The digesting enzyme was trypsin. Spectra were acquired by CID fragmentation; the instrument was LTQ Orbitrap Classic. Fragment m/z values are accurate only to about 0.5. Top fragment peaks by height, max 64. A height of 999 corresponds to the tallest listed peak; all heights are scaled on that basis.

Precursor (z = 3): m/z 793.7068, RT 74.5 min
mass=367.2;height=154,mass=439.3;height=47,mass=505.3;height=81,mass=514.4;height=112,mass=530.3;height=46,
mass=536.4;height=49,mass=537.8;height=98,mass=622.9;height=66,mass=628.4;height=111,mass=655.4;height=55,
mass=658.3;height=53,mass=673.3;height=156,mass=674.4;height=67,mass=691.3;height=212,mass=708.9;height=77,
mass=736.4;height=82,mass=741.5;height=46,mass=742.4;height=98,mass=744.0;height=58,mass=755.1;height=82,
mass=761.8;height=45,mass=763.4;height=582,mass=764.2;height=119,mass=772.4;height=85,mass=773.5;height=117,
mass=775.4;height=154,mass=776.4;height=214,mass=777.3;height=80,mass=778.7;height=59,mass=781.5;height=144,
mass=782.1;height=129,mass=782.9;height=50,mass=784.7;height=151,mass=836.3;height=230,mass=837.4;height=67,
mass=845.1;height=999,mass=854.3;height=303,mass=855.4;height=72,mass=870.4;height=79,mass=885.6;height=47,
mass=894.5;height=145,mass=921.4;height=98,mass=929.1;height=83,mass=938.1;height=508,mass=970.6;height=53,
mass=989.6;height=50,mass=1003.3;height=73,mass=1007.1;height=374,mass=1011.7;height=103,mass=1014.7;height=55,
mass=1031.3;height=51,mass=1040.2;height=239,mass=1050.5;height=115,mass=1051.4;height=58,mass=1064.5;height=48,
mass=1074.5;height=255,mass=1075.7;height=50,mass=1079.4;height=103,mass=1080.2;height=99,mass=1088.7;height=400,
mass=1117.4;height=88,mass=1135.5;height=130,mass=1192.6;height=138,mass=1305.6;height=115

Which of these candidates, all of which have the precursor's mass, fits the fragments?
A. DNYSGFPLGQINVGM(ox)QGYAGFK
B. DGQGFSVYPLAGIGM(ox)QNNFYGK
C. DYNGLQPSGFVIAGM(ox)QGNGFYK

Choose B, DGQGFSVYPLAGIGM(ox)QNNFYGK.

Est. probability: 0.99
What each peak is: y3 at 367.2 | b5 at 505.3 | y4 at 514.4 | y9++ at 537.8 | y11++ at 622.9 | y5 at 628.4 | y12++ at 658.3 | b7-H2O at 673.3 | b7 at 691.3 | y6 at 742.4 | y14++ at 763.4 | b8-H2O at 836.3 | y15++ at 845.1 | b8 at 854.3 | b8 iso1 at 855.4 | y7 at 870.4 | y16++ at 894.5 | y17-H2O++ at 929.1 | y17++ at 938.1 | b19++ at 1007.1 | y18++ at 1011.7 | y19++ at 1040.2 | b10 at 1064.5 | y9 at 1074.5 | b20++ at 1088.7 | b21++ or b11-H2O at 1117.4 | b11 at 1135.5 | b12 at 1192.6 | b13 at 1305.6